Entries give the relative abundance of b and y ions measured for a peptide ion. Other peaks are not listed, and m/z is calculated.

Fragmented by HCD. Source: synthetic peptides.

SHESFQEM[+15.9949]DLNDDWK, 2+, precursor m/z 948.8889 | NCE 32
* 147.113 12.0% (y1)
* 225.098 100.0% (b2)
* 333.192 46.0% (y2)
* 354.141 52.0% (b3)
* 441.173 19.0% (b4)
* 448.219 11.0% (y3)
* 554.206 1.0% (b9^2+)
* 563.246 8.0% (y4)
* 588.241 8.0% (b5)
* 677.289 13.0% (y5)
* 716.300 13.0% (b6)
* 790.373 13.0% (y6)
* 845.342 10.0% (b7)
* 905.400 12.0% (y7)
* 992.378 3.0% (b8)
* 1052.435 6.0% (y8)
* 1107.405 8.0% (b9)
* 1181.478 7.0% (y9)
* 1220.489 4.0% (b10)
* 1309.536 4.0% (y10)
* 1456.605 3.0% (y11)
* 1543.637 8.0% (y12)
* 1564.586 7.0% (b13)
* 1672.680 7.0% (y13)

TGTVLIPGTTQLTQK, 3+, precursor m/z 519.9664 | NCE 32
* 147.113 66.7% (y1)
* 159.076 100.0% (b2)
* 260.124 75.0% (b3)
* 275.171 25.0% (y2)
* 359.193 66.7% (b4)
* 376.219 50.0% (y3)
* 472.277 91.7% (b5)
* 487.269 25.0% (y9^2+)
* 489.303 66.7% (y4)
* 600.353 16.7% (y11^2+)
* 617.362 41.7% (y5)
* 718.409 25.0% (y6)
* 876.479 8.3% (y8)
* 973.531 16.7% (y9)

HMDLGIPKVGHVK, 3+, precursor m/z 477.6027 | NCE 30
* 147.113 27.0% (y1)
* 246.181 12.0% (y2)
* 269.107 25.0% (b2)
* 277.623 1.0% (b5^2+)
* 334.216 4.0% (y6^2+)
* 382.742 89.0% (y7^2+)
* 383.240 36.0% (y3)
* 384.134 15.0% (b3)
* 439.285 1.0% (y8^2+)
* 440.262 15.0% (y4)
* 467.795 1.0% (y9^2+)
* 497.218 10.0% (b4)
* 524.337 4.0% (y10^2+)
* 539.330 43.0% (y5)
* 554.239 100.0% (b5)
* 581.851 2.0% (y11^2+)
* 593.313 18.0% (b11^2+)
* 642.848 8.0% (b12^2+)
* 647.371 7.0% (y12^2+)
* 667.323 41.0% (b6)
* 667.425 21.0% (y6)
* 764.478 75.0% (y7)
* 934.583 2.0% (y9)